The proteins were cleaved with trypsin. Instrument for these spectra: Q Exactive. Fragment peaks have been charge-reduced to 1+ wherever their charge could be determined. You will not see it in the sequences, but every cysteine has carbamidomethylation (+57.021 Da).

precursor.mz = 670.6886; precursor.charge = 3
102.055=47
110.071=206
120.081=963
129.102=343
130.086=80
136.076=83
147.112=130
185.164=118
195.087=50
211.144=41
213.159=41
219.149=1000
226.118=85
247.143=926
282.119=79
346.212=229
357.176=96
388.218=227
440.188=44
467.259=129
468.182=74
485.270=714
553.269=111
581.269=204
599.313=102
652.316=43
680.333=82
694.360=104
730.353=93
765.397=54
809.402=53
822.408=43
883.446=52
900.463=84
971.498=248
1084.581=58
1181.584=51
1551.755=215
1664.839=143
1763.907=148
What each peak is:
147.112  y_1 +K
388.218  y_4 +PGS
485.270  y_5 +P
599.313  y_6 +N
730.353  y_7 +M
900.463  y_9 +GI
971.498  y_10 +A
1084.581  y_11 +I
1551.755  y_16
1664.839  y_17 +L
1763.907  y_18 +V
247.143  b_2 +VF
346.212  b_3 +V
129.102  y_1-H2O
130.086  y_1-NH3
467.259  y_5-H2O
219.149  a_2
185.164  int(VL-CO)
195.087  int(GH)
213.159  int(VL)
282.119  int(SGH)
102.055  immonium E
110.071  immonium H
120.081  immonium F
Best candidate: VFVLGESGHIAGIMNPPGSK (0.99)
Mass error: +1.8 ppm; Matched intensity: 84%; Cleavages seen: 11 of 19; Neutral mass: 2009.044 Da